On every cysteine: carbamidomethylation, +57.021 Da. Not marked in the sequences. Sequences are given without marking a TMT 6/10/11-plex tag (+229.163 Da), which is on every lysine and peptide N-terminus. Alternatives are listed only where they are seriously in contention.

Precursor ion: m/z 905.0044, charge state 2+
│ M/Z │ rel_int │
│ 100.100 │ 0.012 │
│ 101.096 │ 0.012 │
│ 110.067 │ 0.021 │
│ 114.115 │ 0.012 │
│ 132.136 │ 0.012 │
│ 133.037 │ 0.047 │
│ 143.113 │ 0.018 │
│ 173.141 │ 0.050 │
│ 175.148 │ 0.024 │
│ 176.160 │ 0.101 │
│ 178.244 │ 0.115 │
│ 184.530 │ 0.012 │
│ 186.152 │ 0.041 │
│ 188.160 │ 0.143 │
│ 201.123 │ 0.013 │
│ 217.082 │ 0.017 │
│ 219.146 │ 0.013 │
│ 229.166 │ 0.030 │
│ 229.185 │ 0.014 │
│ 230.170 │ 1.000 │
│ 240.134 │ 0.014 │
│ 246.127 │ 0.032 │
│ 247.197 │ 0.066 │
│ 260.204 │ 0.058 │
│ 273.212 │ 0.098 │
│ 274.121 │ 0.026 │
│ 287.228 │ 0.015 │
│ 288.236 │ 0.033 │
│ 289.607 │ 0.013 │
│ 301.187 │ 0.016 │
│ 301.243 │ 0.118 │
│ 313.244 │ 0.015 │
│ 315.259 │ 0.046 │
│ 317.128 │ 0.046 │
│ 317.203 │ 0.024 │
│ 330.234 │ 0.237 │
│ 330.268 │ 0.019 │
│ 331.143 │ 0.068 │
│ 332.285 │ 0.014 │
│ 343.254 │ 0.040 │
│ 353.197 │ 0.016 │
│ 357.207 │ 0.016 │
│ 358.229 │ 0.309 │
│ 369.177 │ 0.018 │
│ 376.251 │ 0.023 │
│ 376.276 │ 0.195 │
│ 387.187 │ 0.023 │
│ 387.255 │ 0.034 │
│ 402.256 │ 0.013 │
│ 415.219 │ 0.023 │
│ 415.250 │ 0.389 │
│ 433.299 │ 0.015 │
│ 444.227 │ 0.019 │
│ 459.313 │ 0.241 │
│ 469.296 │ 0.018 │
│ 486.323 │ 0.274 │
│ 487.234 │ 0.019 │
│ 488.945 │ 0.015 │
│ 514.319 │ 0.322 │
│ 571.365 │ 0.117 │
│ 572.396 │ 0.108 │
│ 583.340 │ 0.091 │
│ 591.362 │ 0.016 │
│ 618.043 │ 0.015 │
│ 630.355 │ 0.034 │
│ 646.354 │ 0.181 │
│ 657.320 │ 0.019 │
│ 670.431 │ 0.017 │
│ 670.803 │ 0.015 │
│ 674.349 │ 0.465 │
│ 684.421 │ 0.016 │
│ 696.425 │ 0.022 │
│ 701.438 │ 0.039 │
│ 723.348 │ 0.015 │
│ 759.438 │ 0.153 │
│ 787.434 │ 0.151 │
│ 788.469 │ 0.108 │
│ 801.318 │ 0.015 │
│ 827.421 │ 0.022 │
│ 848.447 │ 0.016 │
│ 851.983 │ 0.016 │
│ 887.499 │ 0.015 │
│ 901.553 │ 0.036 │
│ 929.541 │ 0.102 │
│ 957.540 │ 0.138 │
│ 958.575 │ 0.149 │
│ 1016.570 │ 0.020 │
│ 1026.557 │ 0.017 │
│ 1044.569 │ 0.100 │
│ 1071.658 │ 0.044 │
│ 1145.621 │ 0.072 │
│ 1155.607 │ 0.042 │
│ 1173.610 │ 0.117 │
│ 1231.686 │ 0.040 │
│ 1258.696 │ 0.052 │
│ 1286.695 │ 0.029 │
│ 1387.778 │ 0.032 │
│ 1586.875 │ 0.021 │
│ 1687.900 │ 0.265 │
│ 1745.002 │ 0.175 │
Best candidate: QGVCIGLSEIM[Oxidation]K
Confidence in the match: 0.99
Share of listed intensity explained: 69%
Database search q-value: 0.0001
Measured neutral mass: 1807.994 Da
Fragment matches: 230.170 is whole tag, 317.128 is internal GVC, 330.234 is a1, 331.143 is internal CIG, 358.229 is b1, 376.276 is y1, 387.187 is internal GLSE, 387.255 is a2, 415.250 is b2, 444.227 is internal CIGL, 459.313 is y2-64, 486.323 is a3, 514.319 is b3, 572.396 is y3-64, 646.354 is a4, 657.320 is b4-17, 674.349 is b4, 701.438 is y4-64, 759.438 is a5, 787.434 is b5, 788.469 is y5-64, 827.421 is b6-17, 901.553 is y6-64, 929.541 is a7, 957.540 is b7, 958.575 is y7-64, 1016.570 is a8, 1026.557 is b8-18, 1044.569 is b8, 1071.658 is y8-64, 1145.621 is a9, 1155.607 is b9-18, 1173.610 is b9, 1231.686 is y9-64, 1258.696 is a10, 1286.695 is b10, 1387.778 is y11-64

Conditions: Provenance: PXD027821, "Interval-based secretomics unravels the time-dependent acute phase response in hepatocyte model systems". Organism: Homo sapiens. The digesting enzyme was trypsin. Instrument: Q Exactive.